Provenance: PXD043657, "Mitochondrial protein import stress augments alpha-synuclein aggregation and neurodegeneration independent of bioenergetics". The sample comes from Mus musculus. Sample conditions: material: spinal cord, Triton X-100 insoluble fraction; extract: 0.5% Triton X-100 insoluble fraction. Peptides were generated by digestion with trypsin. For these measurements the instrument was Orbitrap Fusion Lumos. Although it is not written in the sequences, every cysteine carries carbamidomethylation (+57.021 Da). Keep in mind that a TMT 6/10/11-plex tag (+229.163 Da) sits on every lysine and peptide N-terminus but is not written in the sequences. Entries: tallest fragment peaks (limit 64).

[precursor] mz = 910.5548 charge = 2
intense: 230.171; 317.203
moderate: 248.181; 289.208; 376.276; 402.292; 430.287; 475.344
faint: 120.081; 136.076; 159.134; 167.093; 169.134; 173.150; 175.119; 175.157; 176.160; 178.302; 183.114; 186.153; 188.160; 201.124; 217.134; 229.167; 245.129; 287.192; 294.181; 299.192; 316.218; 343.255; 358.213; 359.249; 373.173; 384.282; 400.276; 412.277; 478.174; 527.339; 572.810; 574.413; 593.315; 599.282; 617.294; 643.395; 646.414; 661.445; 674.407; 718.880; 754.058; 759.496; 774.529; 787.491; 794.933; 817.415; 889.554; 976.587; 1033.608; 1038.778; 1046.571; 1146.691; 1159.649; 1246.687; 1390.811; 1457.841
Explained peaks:
ion	m/z
immonium F	120.081
internal IS-18	183.114
internal IS	201.124
internal PF-28	217.134
intact tag	230.171
internal PF	245.129
a(1)	289.208
b(1)	317.203
internal IPF	358.213
y(1)-17	359.249
internal LGSD	373.173
y(1)	376.276
a(2)	402.292
b(2)-18	412.277
b(2)	430.287
y(2)	475.344
b(3)	527.339
y(3)	574.413
internal PFLGSD	617.294
a(4)	646.414
y(4)	661.445
b(4)	674.407
a(5)	759.496
y(5)	774.529
b(5)	787.491
y(6)	889.554
y(7)	976.587
y(8)	1033.608
b(8)	1046.571
y(9)	1146.691
b(9)	1159.649
b(10)	1246.687
y(11)	1390.811
ID: SIPFLGSDISVVK
Confidence: confident
Modified residues: only the fixed ones | Molecular formula: C79[13C]8H144N16[15N]2O23 | Explained intensity: 80% | From protein: Saccharopine dehydrogenase-like oxidoreductase (Sccpdh, Q8R127) | Protein's organism: Mus musculus | Order not fixed by the main ion series: none